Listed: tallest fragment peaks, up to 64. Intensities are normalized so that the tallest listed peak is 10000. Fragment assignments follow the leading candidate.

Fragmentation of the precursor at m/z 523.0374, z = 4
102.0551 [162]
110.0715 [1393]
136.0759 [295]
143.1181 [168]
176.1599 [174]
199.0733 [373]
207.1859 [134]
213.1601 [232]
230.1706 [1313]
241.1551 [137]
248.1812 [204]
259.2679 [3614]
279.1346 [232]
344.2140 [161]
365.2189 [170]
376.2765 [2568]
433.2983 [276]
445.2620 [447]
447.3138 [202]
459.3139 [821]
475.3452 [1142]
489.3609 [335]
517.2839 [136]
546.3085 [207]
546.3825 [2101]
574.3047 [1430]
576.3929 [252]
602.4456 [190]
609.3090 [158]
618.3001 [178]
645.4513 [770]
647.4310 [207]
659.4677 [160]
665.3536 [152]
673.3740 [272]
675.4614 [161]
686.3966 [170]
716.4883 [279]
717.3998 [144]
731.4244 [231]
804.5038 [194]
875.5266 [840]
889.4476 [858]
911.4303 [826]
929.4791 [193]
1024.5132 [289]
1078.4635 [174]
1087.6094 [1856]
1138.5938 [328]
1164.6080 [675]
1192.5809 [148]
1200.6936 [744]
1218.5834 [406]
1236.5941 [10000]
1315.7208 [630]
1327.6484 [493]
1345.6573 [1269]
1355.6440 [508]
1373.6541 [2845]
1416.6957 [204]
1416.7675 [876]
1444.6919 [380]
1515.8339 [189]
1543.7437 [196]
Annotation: 102.06 immonium E, 110.07 immonium H, 230.17 tag ion, 344.21 b1, 376.28 y1, 445.26 b2, 475.35 y2, 546.31 a3, 546.38 y3, 574.30 b3, 645.45 y4, 673.37 b4, 716.49 y5, 889.45 b6, 1087.61 y8, 1200.69 y9, 1218.58 b9-H2O, 1236.59 b9, 1315.72 y10, 1345.66 a10, 1355.64 b10-H2O, 1373.65 b10, 1416.70 a11, 1416.77 y11, 1444.69 b11, 1515.83 y12
Possible peptides:
- (tmt)-NTEVTDIPDHAVAVK(tmt) with a sodium ion in place of a proton (+21.982 Da); the site is not settled (prob. 90%)
Protein match: Acetate kinase (ackA, P37877)
Location: 51-65
Taxon: Bacillus subtilis
Precursor neutral mass: 2088.120 Da

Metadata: The sample was obtained from Bacillus subtilis PY79. The sample: strain: PY79; material: mature spores; extract: high pH reversed-phase peptide fraction; fraction: 2. Protease: trypsin. The instrument used was Orbitrap Fusion.